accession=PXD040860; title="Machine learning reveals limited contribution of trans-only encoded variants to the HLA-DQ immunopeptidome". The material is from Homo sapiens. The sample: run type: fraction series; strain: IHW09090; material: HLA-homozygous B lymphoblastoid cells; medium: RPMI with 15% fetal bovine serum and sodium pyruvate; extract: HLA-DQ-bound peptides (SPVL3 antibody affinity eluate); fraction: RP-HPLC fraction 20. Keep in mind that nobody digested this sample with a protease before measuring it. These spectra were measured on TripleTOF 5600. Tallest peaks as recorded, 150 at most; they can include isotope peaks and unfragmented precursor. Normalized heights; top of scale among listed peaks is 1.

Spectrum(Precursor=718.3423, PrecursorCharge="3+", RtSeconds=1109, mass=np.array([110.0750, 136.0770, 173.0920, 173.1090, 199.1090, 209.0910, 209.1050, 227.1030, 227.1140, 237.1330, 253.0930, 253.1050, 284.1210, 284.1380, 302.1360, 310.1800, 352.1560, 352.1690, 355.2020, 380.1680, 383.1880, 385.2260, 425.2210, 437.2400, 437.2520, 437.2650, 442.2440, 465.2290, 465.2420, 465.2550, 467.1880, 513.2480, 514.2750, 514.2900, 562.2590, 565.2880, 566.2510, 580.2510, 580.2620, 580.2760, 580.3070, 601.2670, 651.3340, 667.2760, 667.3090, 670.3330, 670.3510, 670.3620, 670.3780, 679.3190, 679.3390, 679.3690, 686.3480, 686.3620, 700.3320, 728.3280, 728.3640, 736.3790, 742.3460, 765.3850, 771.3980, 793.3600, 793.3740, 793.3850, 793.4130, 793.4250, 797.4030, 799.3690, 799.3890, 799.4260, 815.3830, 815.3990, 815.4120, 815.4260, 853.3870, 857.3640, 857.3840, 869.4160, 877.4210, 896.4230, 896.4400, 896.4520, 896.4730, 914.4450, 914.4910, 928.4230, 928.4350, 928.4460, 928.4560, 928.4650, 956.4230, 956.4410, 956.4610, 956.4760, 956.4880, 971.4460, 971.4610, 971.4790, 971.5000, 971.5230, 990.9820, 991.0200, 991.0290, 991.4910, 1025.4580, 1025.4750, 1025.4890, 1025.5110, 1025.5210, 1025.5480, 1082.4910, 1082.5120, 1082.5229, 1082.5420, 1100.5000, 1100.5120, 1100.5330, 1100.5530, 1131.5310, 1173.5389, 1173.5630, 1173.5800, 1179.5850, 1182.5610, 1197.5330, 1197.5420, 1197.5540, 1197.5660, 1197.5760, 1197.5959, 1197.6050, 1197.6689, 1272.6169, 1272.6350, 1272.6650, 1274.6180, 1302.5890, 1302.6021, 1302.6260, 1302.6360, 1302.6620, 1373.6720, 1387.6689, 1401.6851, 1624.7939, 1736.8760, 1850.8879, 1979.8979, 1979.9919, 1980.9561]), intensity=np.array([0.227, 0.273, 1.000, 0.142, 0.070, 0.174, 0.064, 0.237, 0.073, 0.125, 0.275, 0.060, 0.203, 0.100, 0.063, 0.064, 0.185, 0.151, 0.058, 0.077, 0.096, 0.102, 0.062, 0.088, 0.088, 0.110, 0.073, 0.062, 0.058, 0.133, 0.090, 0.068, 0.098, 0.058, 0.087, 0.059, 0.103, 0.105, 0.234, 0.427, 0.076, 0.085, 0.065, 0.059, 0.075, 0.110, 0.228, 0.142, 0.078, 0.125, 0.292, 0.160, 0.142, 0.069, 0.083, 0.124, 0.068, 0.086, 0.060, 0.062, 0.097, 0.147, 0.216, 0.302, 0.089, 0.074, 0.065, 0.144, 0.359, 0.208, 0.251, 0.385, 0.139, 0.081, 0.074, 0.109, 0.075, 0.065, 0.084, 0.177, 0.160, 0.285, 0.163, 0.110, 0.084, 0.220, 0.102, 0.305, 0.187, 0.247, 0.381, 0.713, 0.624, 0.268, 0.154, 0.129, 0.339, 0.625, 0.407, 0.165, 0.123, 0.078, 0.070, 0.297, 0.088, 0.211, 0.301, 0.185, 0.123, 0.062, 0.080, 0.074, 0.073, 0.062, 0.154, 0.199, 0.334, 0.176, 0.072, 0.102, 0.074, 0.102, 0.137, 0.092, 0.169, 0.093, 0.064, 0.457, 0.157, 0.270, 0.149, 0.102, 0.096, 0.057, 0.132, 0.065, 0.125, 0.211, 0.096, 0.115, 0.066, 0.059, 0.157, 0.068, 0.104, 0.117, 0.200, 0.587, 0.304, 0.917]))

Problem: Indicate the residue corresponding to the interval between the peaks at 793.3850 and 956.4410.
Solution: The distance between the peaks is 163.0560, which fits the residue mass of tyrosine (Y), 163.0633.

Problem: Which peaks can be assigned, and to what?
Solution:
136.08 → imm(Y)
173.09 → y2
284.12 → y3-H2O
302.14 → y3
310.18 → b3-H2O
437.25 → a4
442.24 → internal GVER
465.24 → b4
467.19 → internal DVHD
562.26 → b5-H2O
580.28 → b5
679.34 → b6
686.35 → y6
700.33 → y13-H2O++
765.39 → a8
793.39 → b8
815.38 → y7
896.45 → y8-H2O
914.45 → y8
928.46 → a9
956.44 → b9
971.48 → y9
990.98 → b18++
1082.51 → y10-H2O
1100.51 → y10
1179.59 → y11-H2O
1182.56 → b11
1197.58 → y11
1736.88 → b16
1980.96 → b18

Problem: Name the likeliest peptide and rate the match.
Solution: IDVHDVGGYPEGVERIDEPG
Confidence: 99%

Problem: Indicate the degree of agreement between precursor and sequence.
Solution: Error in ppm: -1.0 (calculated m/z 718.3430).

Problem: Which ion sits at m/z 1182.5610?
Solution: The peak at m/z 1182.5610 is b11: the first 11 residues (IDVHDVGGYPE), charge 1+.

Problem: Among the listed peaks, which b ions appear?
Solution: b4, b5, b6, b8, b9, b11, b16 and b18.